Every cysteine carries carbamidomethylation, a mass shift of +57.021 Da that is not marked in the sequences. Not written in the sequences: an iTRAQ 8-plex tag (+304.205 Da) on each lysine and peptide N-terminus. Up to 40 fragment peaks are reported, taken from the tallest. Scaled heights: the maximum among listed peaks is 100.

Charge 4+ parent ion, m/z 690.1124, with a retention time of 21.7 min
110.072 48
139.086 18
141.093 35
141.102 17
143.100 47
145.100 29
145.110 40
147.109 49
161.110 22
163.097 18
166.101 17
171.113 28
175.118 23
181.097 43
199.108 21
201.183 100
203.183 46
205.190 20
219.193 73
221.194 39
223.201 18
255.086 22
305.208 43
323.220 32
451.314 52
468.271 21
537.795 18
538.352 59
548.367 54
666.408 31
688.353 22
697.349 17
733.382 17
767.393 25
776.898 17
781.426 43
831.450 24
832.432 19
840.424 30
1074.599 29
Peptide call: GLM(+15.99)TTIHAM(+15.99)TASQPTVDGASK
ID confidence: probable
Could also be: n/a
Modifications: oxidation on M3 and oxidation on M9
Elemental formula: C102[13C]14H197N31[15N]2O39S2
Theoretical neutral mass: 2756.4298 Da
Mass error: -3.4 ppm
Matched intensity: 33%
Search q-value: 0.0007
What each peak is: y1 = 451.314, y2 = 538.352, y4 = 666.408, y5 = 781.426, y12^2 = 733.382, b7 = 1074.599, b7^2 = 537.795, b10^2 = 697.349, b13^2 = 840.424, b10-H2O^2 = 688.353, b12-H2O^2 = 767.393, H immonium = 110.072, intact tag = 305.208

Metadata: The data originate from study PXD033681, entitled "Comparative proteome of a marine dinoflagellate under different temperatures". Sampled organism(s): Prorocentrum donghaiense. Sample conditions: material: cells; medium: K medium in filtered seawater (30 psu); itraq mix: 19, 22, 25 and 28 °C, two biological replicates each. The proteins underwent trypsin digestion. Precursors were fragmented using HCD; instrument: Q Exactive.